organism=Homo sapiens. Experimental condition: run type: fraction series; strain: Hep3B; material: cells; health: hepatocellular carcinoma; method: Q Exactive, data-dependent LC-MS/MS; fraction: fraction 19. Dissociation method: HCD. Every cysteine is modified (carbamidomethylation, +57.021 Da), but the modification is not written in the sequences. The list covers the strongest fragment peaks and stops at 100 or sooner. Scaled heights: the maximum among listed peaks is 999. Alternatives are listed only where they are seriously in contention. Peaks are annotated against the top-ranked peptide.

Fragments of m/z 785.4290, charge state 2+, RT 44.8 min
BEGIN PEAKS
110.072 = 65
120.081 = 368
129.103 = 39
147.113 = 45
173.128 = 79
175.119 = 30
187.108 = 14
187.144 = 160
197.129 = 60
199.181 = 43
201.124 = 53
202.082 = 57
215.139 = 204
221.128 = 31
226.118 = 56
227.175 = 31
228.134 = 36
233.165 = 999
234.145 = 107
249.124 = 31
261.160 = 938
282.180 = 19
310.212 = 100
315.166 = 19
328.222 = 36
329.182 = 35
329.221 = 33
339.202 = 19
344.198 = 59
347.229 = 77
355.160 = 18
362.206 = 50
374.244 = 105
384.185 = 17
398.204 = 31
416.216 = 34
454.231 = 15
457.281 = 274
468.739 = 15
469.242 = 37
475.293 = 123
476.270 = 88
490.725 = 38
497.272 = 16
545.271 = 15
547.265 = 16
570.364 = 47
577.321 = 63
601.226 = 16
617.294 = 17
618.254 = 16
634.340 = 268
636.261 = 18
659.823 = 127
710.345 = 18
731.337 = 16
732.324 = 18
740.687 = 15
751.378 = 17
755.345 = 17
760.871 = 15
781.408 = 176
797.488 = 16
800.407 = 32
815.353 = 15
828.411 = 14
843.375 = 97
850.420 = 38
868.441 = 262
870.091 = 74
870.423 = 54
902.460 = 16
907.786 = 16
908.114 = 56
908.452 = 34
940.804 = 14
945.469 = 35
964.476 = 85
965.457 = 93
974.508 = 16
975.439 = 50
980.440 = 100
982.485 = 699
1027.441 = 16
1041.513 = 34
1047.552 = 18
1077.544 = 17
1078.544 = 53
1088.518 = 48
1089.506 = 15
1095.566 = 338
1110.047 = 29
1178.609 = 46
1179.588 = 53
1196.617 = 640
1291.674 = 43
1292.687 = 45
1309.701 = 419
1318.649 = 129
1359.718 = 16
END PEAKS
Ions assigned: y1 at 147.11; y2 at 234.15; y3 at 347.23; y4 at 476.27; y5 at 577.32; y6 at 634.34; y7 at 781.41; y8 at 868.44; y9 at 982.49; y10 at 1095.57; y11 at 1196.62; y12 at 1309.70; b2 at 261.16; b3 at 374.24; b4 at 475.29; y1-18 at 129.10; y3-18 at 329.22; y9-18 at 964.48; y9-17 at 965.46; y10-17 at 1078.54; y11-18 at 1178.61; y11-17 at 1179.59; b4-18 at 457.28; b5-18 at 570.36; a2 at 233.17; int. LS-28 at 173.13; int. IT-28 at 187.14; int. IT-18 at 197.13; int. II-28 at 199.18; int. LS at 201.12; int. NS at 202.08; int. IT at 215.14; int. II at 227.18; int. IN at 228.13; int. IIT-18 at 310.21; int. INS at 315.17; int. IIT at 328.22; int. TIN at 329.18; int. TINS at 416.22; imm F at 120.08
ID: FIITINSFGTELSK (confidence 0.70); FIITLNSFGTELSK (confidence 0.30)
Mass alone cannot separate the I and L versions.